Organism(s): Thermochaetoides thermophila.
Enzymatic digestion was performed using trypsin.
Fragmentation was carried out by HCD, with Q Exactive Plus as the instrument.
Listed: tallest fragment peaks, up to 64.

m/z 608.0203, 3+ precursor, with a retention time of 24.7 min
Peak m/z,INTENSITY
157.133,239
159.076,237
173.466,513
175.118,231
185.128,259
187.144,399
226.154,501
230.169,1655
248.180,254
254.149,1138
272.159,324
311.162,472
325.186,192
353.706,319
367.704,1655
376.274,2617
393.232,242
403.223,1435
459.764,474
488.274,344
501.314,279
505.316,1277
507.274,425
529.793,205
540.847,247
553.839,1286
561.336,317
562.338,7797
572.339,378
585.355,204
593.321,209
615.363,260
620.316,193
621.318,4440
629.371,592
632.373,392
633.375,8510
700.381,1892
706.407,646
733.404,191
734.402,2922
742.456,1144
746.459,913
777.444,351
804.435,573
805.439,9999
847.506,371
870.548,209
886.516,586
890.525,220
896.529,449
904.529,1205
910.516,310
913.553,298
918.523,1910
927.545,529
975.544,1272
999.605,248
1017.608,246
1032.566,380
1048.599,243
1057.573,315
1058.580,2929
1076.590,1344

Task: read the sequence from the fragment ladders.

The neutral mass calculated from the precursor m/z 608.0203 and charge 3+ is 1821.039 Da.

Reading the y ions from the C-terminus, with water plus a proton (19.018) as the start:
y1 376.274: +357.256 = K(+229.16)
y2 505.316: +129.042 = E
y3 562.338: +57.022 = G
y4 633.375: +71.037 = A
y5 746.459: +113.084 = L/I
y6 847.506: +101.047 = T
y7 904.529: +57.023 = G
y8 1017.608: +113.079 = L/I
From the last y ion up to MH+: 804.44 = a gap, not read here

b series, N-terminal end first, starting from the mass of a proton (1.007):
b1 393.232: +392.225 = Y with the terminal +229.16
b2 507.274: +114.042 = N
b3 621.318: +114.044 = N
b4 734.402: +113.084 = L/I
b5 805.439: +71.037 = A
b6 918.523: +113.084 = L/I
b7 975.544: +57.021 = G
b8 1076.590: +101.046 = T

[TMT6plex]-YNNLAIGTIAGEK[TMT6plex] is the matched peptide, and its calculated mass is 1821.040 Da. Note that the steps do not separate L from I.

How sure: 0.99
Explained peaks: 157.133: internal-LA-CO, 159.076: internal-GT, 185.128: internal-LA, 230.169: intact tag, 254.149: internal-IGT-H2O, 272.159: internal-IGT, 376.274: y1, 393.232: b1, 505.316: y2, 507.274: b2, 562.338: y3, 593.321: a3, 615.363: y4-H2O, 621.318: b3, 633.375: y4, 706.407: y12-H2O²⁺, 734.402: b4, 746.459: y5, 777.444: a5, 805.439: b5, 847.506: y6, 886.516: y7-H2O, 890.525: a6, 904.529: y7, 918.523: b6, 975.544: b7, 999.605: y8-H2O, 1017.608: y8, 1048.599: a8, 1058.580: b8-H2O, 1076.590: b8